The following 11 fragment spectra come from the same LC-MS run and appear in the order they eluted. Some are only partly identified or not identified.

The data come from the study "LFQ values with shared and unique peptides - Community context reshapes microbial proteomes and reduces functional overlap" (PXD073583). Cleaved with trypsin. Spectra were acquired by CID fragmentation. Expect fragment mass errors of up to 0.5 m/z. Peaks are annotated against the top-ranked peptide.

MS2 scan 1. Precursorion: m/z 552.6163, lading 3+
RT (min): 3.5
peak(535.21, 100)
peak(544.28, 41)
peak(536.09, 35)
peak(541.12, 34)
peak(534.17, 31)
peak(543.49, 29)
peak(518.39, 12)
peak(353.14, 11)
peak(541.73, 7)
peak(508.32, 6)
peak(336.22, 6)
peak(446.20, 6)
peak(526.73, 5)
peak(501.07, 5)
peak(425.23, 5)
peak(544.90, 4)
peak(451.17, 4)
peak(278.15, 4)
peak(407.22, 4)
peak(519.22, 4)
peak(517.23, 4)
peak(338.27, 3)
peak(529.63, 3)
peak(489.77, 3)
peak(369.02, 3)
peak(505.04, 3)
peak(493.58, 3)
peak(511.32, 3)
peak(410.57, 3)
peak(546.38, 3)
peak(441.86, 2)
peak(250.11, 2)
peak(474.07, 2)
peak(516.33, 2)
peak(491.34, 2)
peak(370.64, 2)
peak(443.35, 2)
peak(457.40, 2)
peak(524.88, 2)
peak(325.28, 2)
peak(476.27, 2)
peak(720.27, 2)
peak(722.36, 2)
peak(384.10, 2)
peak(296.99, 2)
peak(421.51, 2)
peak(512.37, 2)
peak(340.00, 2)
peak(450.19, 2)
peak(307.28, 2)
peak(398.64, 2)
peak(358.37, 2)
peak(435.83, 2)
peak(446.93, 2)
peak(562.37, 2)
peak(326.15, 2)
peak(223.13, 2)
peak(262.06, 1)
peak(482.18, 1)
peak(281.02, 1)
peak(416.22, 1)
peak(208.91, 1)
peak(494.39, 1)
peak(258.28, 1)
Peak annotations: no ion series assigned
Top hit: unidentified

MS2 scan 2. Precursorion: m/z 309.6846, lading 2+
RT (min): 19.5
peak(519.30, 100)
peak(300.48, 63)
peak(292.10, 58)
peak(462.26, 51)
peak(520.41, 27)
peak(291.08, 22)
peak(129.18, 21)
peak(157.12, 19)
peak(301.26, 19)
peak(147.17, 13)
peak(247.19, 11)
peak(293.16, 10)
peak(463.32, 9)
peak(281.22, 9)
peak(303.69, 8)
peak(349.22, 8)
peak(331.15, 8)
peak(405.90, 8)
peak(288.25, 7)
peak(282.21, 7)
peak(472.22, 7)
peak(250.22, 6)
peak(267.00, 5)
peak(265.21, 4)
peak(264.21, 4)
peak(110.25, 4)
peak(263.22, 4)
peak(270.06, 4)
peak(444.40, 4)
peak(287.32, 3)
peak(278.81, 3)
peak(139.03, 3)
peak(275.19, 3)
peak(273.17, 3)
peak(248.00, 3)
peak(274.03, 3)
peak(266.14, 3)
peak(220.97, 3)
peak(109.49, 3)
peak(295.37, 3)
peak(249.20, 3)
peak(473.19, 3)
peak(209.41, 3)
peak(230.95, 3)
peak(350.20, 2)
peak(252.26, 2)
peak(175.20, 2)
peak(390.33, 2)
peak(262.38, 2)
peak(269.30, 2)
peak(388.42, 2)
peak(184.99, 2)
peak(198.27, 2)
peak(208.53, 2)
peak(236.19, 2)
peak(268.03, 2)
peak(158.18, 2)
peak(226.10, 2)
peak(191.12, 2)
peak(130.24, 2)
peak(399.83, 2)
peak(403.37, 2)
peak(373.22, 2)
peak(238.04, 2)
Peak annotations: no ion series assigned
Top hit: not identified

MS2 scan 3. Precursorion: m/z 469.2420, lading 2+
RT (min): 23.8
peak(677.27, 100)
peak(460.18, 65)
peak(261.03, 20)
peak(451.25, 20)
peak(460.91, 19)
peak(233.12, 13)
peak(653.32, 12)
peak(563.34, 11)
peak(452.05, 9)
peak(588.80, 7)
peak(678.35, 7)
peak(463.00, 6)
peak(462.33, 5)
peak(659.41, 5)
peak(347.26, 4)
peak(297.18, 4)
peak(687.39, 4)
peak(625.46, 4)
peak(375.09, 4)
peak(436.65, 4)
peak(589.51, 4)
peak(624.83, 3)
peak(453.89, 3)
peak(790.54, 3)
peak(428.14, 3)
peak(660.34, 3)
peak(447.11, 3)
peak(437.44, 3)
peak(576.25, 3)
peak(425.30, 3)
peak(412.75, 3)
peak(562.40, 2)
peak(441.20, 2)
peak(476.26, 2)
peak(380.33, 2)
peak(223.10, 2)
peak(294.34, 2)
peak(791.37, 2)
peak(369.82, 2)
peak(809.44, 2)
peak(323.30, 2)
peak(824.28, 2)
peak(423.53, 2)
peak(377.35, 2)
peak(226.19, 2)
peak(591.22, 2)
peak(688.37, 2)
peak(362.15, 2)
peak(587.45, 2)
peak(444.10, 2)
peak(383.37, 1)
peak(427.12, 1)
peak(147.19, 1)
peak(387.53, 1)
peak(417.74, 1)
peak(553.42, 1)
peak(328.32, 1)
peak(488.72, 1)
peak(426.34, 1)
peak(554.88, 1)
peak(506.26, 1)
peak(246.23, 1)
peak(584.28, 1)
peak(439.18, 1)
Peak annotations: 476.26 y4+; 563.34 y5+; 677.27 y6+; 790.54 y7+; 261.03 b2+; 462.33 b4+; 659.41 y6-H2O+; 233.12 a2+; 460.18 prec-H2O++; 678.35 y6+ 13C
Top hit: FLNSETAR
Est. probability: 0.95
Mods: none | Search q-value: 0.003

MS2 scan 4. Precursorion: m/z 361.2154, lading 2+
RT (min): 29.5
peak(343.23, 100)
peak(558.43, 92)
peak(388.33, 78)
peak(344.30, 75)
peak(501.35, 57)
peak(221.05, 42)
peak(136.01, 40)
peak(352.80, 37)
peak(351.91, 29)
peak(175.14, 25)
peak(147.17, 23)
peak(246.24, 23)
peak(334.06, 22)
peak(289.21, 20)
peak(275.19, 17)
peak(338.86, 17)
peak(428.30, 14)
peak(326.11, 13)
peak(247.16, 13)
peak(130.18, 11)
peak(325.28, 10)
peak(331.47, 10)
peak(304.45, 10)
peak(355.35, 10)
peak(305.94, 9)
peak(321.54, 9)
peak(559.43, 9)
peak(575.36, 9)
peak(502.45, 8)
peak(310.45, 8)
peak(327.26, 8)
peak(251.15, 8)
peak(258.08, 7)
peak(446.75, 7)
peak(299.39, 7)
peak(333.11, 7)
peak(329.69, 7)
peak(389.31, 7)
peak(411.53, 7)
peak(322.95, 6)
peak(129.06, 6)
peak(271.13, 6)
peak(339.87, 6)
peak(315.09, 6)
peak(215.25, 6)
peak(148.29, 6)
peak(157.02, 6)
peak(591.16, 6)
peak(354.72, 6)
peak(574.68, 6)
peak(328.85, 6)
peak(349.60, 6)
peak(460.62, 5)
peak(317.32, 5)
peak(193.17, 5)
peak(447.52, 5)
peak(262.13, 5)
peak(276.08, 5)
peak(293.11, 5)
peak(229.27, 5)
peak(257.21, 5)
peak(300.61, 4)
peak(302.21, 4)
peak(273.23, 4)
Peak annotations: 147.17 y1+; 246.24 y2+; 317.32 y3+; 388.33 y4+; 501.35 y5+; 558.43 y6+; 221.05 b2+; 575.36 b6+; 130.18 y1-NH3+; 193.17 a2+; 389.31 y4+ 13C; 502.45 y5+ 13C; 559.43 y6+ 13C
Top hit: YGIAAVK
Est. probability: 0.90
Mods: none | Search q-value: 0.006

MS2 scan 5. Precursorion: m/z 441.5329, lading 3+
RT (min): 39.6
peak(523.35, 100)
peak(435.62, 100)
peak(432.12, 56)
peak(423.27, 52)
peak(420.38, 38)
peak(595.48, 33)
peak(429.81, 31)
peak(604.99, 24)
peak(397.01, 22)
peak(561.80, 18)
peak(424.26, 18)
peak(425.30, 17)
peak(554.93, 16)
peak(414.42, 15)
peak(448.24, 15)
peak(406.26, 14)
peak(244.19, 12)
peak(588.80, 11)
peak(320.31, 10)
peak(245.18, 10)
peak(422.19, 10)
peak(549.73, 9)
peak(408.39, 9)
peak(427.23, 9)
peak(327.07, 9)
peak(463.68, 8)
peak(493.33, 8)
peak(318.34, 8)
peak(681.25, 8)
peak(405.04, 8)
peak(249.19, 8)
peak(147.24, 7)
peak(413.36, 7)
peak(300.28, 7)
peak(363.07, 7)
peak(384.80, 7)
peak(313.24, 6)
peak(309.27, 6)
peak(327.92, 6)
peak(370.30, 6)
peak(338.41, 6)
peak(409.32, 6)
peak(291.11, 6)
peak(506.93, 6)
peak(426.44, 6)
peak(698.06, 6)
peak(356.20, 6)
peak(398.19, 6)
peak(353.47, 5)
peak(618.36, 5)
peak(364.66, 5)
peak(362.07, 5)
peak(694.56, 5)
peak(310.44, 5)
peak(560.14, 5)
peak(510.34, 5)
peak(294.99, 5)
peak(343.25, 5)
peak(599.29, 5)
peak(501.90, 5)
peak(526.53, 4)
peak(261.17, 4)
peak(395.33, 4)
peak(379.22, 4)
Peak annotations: 147.24 y1+; 448.24 y3+; 595.48 y4+; 493.33 y7++; 561.80 y8++; 618.36 y9++; 599.29 b5+; 300.28 b5++; 588.80 b9++; 244.19 y2-H2O+; 435.62 prec-H2O+++
Top hit: SIHFNEM(ox)WDK
Est. probability: 0.80

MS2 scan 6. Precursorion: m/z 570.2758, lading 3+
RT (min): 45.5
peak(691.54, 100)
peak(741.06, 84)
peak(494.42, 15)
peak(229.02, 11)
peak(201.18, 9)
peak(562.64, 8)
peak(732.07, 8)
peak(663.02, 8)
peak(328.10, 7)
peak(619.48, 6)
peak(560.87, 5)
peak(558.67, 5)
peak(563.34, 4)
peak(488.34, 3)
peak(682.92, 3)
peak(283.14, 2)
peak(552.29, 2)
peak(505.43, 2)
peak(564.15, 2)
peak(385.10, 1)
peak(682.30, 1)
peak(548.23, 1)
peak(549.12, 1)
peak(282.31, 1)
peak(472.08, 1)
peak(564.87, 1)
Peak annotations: 562.64 y9++; 619.48 y10++; 663.02 y11++; 691.54 y12++; 741.06 y13++; 494.42 y13+++; 229.02 b2+; 328.10 b3+; 201.18 a2+
Top hit: DLVGSIDNNEADYKR
Est. probability: 0.90
Mods: none | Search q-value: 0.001

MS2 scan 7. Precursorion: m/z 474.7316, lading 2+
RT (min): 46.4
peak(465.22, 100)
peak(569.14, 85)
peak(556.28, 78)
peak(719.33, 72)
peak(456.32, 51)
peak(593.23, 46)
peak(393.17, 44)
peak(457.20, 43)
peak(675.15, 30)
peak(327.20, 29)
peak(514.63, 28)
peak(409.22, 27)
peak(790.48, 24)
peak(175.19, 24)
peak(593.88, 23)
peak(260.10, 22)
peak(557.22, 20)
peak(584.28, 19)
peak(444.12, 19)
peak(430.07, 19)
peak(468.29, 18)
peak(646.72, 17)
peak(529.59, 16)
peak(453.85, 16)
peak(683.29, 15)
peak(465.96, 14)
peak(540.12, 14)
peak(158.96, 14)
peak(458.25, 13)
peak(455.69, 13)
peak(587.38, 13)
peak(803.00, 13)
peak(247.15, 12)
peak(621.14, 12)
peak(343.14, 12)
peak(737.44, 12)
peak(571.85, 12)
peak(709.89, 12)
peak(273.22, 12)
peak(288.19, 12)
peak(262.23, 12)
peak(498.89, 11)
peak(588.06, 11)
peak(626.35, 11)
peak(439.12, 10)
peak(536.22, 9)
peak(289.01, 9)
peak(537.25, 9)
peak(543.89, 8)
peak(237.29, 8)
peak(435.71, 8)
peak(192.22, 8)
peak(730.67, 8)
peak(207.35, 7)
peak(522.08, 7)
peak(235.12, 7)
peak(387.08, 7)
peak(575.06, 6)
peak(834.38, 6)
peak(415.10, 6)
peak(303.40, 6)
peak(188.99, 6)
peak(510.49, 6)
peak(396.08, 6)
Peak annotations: 175.19 y1+; 262.23 y2+; 409.22 y3+; 556.28 y4+; 719.33 y5+; 790.48 y6+; 158.96 b2+; 393.17 b4+; 465.96 prec-H2O++; 557.22 y4+ 13C
Top hit: TGAYFFSR
Est. probability: 0.95
Mods: none | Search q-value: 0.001

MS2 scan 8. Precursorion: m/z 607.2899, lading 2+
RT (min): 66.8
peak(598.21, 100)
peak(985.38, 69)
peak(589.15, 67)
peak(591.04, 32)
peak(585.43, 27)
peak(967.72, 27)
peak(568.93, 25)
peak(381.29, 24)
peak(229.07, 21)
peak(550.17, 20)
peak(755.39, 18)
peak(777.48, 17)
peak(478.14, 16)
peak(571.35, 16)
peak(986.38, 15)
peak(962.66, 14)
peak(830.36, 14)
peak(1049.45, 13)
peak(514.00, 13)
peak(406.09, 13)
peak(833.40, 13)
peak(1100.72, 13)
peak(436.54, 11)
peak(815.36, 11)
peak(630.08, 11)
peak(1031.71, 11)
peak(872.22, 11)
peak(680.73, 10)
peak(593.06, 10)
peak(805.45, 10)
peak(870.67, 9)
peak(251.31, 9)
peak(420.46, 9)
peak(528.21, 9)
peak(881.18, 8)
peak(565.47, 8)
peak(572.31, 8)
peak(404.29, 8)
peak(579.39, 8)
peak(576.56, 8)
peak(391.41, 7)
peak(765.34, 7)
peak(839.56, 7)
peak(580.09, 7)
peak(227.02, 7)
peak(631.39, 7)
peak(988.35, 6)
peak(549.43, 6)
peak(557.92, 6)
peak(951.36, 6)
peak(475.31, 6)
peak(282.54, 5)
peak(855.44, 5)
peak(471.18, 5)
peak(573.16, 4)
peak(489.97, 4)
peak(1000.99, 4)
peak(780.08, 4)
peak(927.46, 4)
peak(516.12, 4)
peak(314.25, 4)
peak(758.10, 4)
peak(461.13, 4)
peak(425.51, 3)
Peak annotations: 381.29 y3+; 528.21 y4+; 585.43 y5+; 755.39 y7+; 870.67 y8+; 985.38 y9+; 1100.72 y10+; 229.07 b2+; 516.12 b5+; 833.40 b8+; 815.36 b8-H2O+; 1049.45 b10-H2O+; 805.45 a8+; 598.21 prec-H2O++; 986.38 y9+ 13C
Top hit: LDDDGLGFSFK
Est. probability: 0.95
Mods: none | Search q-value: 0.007

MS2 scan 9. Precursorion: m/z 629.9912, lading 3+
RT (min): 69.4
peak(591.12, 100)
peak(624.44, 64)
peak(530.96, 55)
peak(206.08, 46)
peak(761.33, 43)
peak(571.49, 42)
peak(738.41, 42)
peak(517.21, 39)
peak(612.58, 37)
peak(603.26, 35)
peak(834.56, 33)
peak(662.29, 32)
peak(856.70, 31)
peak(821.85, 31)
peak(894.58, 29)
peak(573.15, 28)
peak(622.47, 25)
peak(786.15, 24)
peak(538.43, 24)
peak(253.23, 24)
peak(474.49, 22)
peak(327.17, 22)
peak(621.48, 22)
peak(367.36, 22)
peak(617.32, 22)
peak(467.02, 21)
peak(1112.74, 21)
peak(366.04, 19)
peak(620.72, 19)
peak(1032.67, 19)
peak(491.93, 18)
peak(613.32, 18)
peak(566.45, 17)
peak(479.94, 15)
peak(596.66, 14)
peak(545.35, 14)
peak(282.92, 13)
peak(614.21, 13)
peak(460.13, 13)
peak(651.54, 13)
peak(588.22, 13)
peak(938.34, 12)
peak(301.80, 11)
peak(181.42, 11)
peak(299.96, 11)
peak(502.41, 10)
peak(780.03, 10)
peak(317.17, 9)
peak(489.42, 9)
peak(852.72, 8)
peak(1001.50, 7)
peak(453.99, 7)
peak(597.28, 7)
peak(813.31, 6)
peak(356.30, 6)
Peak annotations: no ion series assigned
Top hit: unknown

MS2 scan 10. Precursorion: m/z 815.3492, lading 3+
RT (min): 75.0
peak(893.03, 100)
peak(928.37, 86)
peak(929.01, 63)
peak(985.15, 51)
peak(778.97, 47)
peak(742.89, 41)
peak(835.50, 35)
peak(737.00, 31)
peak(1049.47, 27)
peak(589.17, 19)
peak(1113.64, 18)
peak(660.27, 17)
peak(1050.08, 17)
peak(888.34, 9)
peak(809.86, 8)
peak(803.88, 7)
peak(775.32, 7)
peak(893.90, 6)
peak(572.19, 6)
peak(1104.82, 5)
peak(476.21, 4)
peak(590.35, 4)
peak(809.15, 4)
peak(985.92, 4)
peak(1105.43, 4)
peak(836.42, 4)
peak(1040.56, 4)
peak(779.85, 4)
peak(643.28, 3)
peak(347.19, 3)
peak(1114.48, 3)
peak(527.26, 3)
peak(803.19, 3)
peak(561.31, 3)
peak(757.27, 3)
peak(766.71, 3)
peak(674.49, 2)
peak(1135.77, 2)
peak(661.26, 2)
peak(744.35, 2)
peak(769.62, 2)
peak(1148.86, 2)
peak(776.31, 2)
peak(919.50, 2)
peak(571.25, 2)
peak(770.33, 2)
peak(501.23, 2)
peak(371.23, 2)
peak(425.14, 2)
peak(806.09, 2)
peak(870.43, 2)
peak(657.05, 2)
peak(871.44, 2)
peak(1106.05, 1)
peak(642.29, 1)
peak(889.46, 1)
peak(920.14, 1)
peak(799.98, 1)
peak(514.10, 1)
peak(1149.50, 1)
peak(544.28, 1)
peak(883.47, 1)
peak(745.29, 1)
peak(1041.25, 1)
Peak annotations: no ion series assigned
Top hit: none found

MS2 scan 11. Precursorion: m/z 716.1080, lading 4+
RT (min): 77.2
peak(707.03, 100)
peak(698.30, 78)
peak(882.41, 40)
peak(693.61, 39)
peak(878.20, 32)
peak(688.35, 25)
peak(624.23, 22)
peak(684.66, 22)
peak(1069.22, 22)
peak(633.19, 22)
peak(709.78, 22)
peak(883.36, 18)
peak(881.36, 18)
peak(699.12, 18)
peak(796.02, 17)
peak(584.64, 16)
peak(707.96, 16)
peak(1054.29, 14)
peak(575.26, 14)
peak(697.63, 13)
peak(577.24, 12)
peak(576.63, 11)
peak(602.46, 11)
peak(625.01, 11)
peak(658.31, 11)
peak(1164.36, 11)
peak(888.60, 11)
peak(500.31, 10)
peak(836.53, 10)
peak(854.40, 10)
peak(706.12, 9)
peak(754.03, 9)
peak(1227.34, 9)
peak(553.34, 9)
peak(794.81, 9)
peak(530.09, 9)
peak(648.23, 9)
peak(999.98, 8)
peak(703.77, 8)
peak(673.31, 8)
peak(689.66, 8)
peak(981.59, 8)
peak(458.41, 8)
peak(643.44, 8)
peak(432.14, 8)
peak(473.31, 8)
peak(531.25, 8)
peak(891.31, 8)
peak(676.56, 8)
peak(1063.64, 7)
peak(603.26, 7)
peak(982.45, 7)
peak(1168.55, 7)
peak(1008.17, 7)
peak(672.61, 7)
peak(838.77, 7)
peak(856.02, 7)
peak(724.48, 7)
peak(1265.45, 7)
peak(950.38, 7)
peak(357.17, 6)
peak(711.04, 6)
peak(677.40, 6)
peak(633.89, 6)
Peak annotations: no ion series assigned
Top hit: not identified